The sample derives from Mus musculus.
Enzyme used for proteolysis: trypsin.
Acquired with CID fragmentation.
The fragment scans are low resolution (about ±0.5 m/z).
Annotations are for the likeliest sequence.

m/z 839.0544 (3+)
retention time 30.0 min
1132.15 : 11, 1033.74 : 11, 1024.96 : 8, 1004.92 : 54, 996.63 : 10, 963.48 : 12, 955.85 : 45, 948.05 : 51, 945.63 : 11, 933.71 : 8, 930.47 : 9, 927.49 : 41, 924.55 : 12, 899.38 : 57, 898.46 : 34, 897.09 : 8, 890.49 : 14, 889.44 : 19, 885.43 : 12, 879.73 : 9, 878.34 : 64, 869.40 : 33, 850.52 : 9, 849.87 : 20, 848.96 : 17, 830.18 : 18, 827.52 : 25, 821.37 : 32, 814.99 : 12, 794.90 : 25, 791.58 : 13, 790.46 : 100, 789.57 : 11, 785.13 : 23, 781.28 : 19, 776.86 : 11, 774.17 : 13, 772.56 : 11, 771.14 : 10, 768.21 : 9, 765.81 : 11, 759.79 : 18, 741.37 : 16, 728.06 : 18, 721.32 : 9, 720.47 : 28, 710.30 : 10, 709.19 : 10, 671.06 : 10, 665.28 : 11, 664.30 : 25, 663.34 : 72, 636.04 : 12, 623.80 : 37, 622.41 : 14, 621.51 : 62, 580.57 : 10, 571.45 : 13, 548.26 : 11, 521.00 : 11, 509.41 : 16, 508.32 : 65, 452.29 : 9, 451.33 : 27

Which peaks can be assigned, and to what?
451.33 = y1 +K[+304.2071], 508.32 = y2 +G, 621.51 = y3 +L, 720.47 = y4 +V, 963.48 = y6 +NE, 623.80 = y8^2 +S[+79.9663]D, 878.34 = y12^2, 548.26 = b2 +[+304.2071]-EN, 663.34 = b3 +D, 889.44 = b5 +PE, 571.45 = b7^2 +HD, 636.04 = b8^2 +E, 776.86 = b10^2 +S[+79.9663]D, 898.46 = b12^2 +NE, 948.05 = b13^2 +V, 899.38 = b13-H3PO4^2, 452.29 = y1+i, 509.41 = y2+i, 622.41 = y3+i, 664.30 = b3+i, 721.32 = y4+i, 890.49 = b5+i

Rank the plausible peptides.
[+304.2071]-ENDPEHDES[+79.9663]DNEVLGK[+304.2071]
Match probability: 99%

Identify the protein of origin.
Oxysterol-binding protein-related protein 8 (Osbpl8, B9EJ86), residues 334 to 349.

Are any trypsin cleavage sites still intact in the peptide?
Zero.

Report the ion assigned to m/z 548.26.
At m/z 548.26: b2, corresponding to the first 2 residues (EN), charge 1+.